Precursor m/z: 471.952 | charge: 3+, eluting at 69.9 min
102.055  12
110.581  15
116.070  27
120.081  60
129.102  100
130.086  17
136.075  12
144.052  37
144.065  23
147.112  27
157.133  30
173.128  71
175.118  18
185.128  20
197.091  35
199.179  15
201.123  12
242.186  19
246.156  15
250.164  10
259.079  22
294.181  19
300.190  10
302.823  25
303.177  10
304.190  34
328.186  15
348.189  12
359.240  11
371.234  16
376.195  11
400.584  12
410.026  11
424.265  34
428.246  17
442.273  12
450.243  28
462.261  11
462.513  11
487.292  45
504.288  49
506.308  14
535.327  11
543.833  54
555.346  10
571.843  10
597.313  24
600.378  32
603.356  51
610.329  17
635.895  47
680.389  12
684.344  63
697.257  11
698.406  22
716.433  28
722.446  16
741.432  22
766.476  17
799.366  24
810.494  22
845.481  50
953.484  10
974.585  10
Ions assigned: y1 +K = 147.112 | y4 +SRN = 504.288 | y5 +V = 603.356 | y6 +I = 716.433 | y7 +E = 845.481 | y8^2+ +K = 487.292 | y9^2+ +I = 543.833 | y10^2+ +I = 600.378 | y10^3+ = 400.584 | y11^2+ +A = 635.895 | y11^3+ = 424.265 | b1 +[+42.0106]-T = 144.065 | b3 +AI = 328.186 | b6 +IKE = 698.406 | y1-18 = 129.102 | y1-17 = 130.086 | b2-18 = 197.091 | a1 = 116.070 | a3 = 300.190 | Imm-E = 102.055
Candidate: [+42.0106]-TAIIKEIVSRNK
Posterior probability: 0.99
Lower-ranked matches: -
PTMs: acetylation on the N-terminus
Formula: C62H112N18O19
Calculated mass: 1412.8351 Da
Cleavages seen: 9 of 11
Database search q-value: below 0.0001
Protein's organism: Mus musculus
Residues whose order the peaks leave open: S9-N11

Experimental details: The sample was taken from Mus musculus. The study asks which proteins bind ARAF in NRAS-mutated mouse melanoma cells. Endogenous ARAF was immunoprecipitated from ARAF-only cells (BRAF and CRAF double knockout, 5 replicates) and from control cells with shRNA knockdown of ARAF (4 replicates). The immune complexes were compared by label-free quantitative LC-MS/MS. Proteins were proteolysed with trypsin. Fragmentation was carried out by HCD, with Q Exactive HF-X as the instrument.